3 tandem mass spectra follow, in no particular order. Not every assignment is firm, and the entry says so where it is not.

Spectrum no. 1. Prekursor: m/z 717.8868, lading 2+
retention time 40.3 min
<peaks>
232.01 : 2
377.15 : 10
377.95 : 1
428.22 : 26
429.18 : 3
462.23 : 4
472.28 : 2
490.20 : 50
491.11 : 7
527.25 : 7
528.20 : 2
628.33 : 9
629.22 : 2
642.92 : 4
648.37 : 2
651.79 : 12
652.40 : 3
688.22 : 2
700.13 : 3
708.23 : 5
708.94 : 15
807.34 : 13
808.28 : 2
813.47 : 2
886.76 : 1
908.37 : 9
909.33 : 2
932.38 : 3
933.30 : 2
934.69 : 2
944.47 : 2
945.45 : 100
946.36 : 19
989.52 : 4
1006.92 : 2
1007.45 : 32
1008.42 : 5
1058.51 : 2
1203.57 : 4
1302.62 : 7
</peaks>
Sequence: TFQIPGYTVPVVN (confident)
PTMs: none
Source protein: Apolipoprotein B-100 (APOB, P04114)
Species: Homo sapiens
Peak labels: b3 (377.15), b3 13C (377.95), y4 (428.22), y4 13C (429.18), a4 (462.23), b4-H2O (472.28), b4 (490.20), b4 13C (491.11), y5 (527.25), y5 13C (528.20), y6 (628.33), y6 13C (629.22), parent-H2O++ (708.94), b7 (807.34), b7 13C (808.28), b8 (908.37), b8 13C (909.33), y9 (945.45), y9 13C (946.36), b9-H2O (989.52), b9 (1007.45), b9 13C (1008.42), y10 (1058.51), b11 (1203.57), b12 (1302.62)

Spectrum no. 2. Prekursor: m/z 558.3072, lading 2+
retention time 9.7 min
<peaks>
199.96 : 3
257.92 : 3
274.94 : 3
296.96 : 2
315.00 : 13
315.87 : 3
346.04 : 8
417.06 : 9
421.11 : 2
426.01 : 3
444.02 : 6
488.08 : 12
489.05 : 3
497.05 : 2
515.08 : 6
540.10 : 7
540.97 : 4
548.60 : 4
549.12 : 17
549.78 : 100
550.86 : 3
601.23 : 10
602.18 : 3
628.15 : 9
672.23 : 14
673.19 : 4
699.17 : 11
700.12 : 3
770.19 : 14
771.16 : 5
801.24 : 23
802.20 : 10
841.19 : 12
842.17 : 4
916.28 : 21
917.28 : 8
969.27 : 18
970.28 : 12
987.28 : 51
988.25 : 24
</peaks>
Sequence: SQDLAIAIER (tentative)
Peak labels: y3 (417.06), b4-H2O (426.01), b4 (444.02), y4 (488.08), y4 13C (489.05), b5-H2O (497.05), b5 (515.08), parent-H2O++ (549.12), y5 (601.23), y5 13C (602.18), b6 (628.15), y6 (672.23), y6 13C (673.19), b7 (699.17), b7 13C (700.12)

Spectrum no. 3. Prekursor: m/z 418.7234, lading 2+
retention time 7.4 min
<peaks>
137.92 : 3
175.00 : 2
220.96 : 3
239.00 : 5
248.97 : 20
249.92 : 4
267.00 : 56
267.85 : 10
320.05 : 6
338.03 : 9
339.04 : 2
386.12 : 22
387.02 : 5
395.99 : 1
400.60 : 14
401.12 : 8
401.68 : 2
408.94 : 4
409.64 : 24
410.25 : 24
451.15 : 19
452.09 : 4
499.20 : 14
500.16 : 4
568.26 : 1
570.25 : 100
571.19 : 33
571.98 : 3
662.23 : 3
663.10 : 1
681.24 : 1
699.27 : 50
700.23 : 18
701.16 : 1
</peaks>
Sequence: HEALPNR (confident)
PTMs: none
Peak labels: y1 (175.00), a2 (239.00), b2-H2O (248.97), b2 (267.00), b3-H2O (320.05), b3 (338.03), y3 (386.12), y3 13C (387.02), parent-H2O++ (409.64), b4 (451.15), b4 13C (452.09), y4 (499.20), y4 13C (500.16), y5 (570.25), y5 13C (571.19), b6 (662.23), b6 13C (663.10), y6-H2O (681.24), y6 (699.27), y6 13C (700.23)

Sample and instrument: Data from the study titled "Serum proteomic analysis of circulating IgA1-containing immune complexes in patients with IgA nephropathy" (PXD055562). Species: Homo sapiens. The protease used was trypsin. Source instrument: LTQ Orbitrap Velos. Fragment tolerance: 0.5 m/z.